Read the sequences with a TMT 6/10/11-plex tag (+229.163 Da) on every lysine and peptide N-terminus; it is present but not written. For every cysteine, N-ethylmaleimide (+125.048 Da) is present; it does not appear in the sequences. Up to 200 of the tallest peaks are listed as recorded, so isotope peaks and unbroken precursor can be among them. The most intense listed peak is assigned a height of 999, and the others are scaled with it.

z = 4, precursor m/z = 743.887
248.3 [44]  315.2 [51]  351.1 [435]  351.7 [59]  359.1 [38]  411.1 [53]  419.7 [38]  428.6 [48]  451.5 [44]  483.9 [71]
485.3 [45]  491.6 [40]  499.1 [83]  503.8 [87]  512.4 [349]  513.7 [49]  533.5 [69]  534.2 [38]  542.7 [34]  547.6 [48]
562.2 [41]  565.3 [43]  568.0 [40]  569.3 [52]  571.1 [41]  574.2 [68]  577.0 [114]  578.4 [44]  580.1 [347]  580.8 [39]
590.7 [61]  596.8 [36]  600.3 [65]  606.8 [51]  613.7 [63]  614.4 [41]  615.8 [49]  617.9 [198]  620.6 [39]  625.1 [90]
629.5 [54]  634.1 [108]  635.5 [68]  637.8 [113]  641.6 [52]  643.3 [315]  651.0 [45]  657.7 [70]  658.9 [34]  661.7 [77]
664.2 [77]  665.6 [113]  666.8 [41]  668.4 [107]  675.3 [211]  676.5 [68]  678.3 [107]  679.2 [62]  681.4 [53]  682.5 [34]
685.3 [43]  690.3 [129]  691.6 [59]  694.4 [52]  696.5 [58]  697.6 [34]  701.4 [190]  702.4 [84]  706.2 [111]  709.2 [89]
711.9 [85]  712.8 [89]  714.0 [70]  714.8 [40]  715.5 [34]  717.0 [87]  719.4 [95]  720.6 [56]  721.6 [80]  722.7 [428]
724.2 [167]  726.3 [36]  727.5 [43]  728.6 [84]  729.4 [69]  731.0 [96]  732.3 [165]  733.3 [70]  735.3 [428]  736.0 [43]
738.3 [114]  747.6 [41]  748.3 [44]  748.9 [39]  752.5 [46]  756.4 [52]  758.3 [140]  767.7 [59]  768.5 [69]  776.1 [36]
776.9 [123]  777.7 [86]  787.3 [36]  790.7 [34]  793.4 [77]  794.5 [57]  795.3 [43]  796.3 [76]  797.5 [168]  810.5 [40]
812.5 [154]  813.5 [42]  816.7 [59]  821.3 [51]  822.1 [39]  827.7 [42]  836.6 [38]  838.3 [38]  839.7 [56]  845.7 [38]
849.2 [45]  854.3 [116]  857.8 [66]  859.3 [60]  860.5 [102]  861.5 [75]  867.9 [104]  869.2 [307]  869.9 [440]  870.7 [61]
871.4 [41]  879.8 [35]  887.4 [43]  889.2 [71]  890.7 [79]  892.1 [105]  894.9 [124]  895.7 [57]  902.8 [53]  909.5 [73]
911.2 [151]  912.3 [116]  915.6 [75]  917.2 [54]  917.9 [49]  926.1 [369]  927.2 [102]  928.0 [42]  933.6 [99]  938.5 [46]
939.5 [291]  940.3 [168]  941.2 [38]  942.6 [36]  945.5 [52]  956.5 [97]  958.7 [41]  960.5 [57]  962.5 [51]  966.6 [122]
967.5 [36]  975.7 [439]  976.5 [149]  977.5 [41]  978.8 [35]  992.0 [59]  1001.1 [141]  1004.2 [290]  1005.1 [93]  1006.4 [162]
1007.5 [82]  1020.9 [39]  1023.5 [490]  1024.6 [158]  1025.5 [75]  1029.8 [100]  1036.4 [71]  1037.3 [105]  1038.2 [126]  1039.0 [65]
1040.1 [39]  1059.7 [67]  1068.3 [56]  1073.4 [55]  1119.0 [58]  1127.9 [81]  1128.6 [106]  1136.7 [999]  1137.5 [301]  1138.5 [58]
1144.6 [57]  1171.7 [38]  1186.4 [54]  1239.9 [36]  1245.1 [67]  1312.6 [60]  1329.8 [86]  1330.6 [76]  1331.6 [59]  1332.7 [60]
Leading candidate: AREDHQGENLDENLVPVAAAEGRPR, secure
Modifications: only the fixed ones; Molecular formula: C121[13C]4H203N40[15N]O43; Calculated monoisotopic mass: 2971.5063 Da; Bond coverage: 12 of 24; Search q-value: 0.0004; Source protein: E3 ubiquitin-protein ligase AMFR (Amfr, Q9R049); Position in protein: 390-414; Protein's organism: Mus musculus; Precursor neutral mass: 2971.519 Da; Residues whose order the peaks leave open: A1-D4, H5-Q6, G7-E8, D11-E12, V15-A18, A20-E21, G22-P24
Fragment annotation: 351.1 (b4++), 485.3 (y4), 512.4 (b7++ or y10++), 577.0 (b8++), 580.1 (b13+++), 668.4 (y6-NH3), 675.3 (y13++), 685.3 (y6), 690.3 (b10++), 701.4 (b4), 702.4 (b4 iso1), 738.3 (y7-H2O), 756.4 (y7), 758.3 (y21+++), 797.5 (y15++), 812.5 (b12++), 854.3 (y16++), 860.5 (b13-H2O++), 869.9 (b13++), 911.2 (y17++), 926.1 (b14++), 933.6 (b24+++), 975.7 (y18++ or b15++), 1004.2 (y19++), 1023.5 (y10 or b7), 1136.7 (y21++)

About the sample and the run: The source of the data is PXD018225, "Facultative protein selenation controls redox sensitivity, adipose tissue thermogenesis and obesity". The sample derives from Mus musculus. Cleaved with trypsin. Spectra were recorded on LTQ Orbitrap Velos using CID fragmentation. MS2 resolution: low (0.5 m/z tolerance).